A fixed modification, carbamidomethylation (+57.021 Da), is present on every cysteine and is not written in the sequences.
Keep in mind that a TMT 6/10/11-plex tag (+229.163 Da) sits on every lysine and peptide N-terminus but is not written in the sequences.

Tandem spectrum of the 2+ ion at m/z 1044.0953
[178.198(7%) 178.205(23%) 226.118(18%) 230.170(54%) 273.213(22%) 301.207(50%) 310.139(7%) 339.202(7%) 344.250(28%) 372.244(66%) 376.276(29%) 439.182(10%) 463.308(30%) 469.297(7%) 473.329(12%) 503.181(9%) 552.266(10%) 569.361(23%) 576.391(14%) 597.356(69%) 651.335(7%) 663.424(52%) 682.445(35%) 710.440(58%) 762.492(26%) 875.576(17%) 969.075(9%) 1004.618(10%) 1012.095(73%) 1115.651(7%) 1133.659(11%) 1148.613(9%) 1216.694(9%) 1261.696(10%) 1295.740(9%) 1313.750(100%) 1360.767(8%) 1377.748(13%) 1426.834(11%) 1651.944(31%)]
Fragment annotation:
y(1)	376.276
y(2)	463.308
y(3)	576.391
y(4)	663.424
y(5)	762.492
y(6)	875.576
y(7)	1004.618
y(8)	1133.659
y(10)	1377.748
b(1)	301.207
b(2)	372.244
b(3)	469.297
b(4)	597.356
b(5)	710.440
y(8)-H2O	1115.651
y(9)-CH4SO	1216.694
y(10)-CH4SO	1313.750
y(11)-CH4SO	1426.834
y(13)-CH4SO	1651.944
b(9)-CH4SO	1148.613
b(10)-CH4SO	1261.696
b(11)-CH4SO	1360.767
a(1)	273.213
a(2)	344.250
a(4)	569.361
a(5)	682.445
parent-CH4SO^2	1012.095
internal-PQ	226.118
internal-PQL	339.202
internal-PM[+15.9949]EE	503.181
whole tag	230.170
Leading candidate: AAPQLPM[+15.9949]EELVSLSK (0.99)
Monoisotopic mass: 2086.1750 Da
Explained intensity: 91%
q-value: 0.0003
Protein match: Afamin (Afm, O89020)
Taxon: Mus musculus
Precursor neutral mass: 2086.176 Da
Residues the ladder does not order: P6-M7

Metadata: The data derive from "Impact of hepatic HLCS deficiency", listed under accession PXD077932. Sample organism: Mus musculus. Recorded for this sample: run type: fraction series; material: liver; genotype: Hlcs floxed; time: 24 h fasted; tmt mix: eGFP-injected control and iCre-injected Hlcs liver knockout; fraction: 3. The peptides result from digestion with trypsin. Mass spectrometer Orbitrap Fusion Lumos, fragmentation HCD.